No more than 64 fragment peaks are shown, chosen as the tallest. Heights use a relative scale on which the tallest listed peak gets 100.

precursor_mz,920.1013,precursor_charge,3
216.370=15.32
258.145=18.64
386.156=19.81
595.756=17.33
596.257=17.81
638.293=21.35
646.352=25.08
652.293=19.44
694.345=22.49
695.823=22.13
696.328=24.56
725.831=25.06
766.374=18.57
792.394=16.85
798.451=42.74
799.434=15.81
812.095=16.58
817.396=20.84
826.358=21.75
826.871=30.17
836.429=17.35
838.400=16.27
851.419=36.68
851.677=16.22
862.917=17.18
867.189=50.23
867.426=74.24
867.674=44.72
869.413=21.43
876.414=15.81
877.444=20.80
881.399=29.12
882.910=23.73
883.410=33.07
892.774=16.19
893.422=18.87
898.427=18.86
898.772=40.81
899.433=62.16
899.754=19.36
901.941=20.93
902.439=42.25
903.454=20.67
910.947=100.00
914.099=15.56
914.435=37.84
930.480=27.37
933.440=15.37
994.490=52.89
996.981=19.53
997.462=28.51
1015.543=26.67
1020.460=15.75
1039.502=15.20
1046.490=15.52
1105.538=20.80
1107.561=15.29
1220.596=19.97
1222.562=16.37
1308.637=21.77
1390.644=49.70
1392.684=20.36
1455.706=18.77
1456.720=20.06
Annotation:
mz,ion
766.374,y7
881.399,y8
994.490,y9
1107.561,y10
1308.637,y12
1455.706,y13
1105.538,y19++
595.756,b10++
652.293,b11++
725.831,b12++
826.358,b14++
882.910,b15++
996.981,b17++
1046.490,b18++
258.145,y2-NH3
930.480,y9-CH4SO
898.772,prec-CH4SO+++
914.099,prec-H2O+++
914.435,prec-NH3+++
596.257,b10++ 13C
883.410,b15++ 13C
1456.720,y13 13C
First choice: ATM(+15.99)TQTEHHHLFSNILDVM(+15.99)SASQK
Reliability: 0.90
Calculated monoisotopic mass: 2757.2850 Da
Precursor error: -1.1 ppm
Explained intensity: 32%
Backbone bonds with an ion: 9 of 23
Source protein: Rho guanine nucleotide exchange factor 16 (Arhgef16, Q3U5C8)
Species: Mus musculus
Order not fixed by the main ion series: A1-Q5, T6-H10, S13-N14, M19-K24

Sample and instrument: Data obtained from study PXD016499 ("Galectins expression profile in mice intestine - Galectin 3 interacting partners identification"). Sample source (organism): Mus musculus. Sample details: strain: C57BL/6; material: jejunum enterocytes. Proteolytic enzyme: trypsin. Peptide fragmentation: HCD.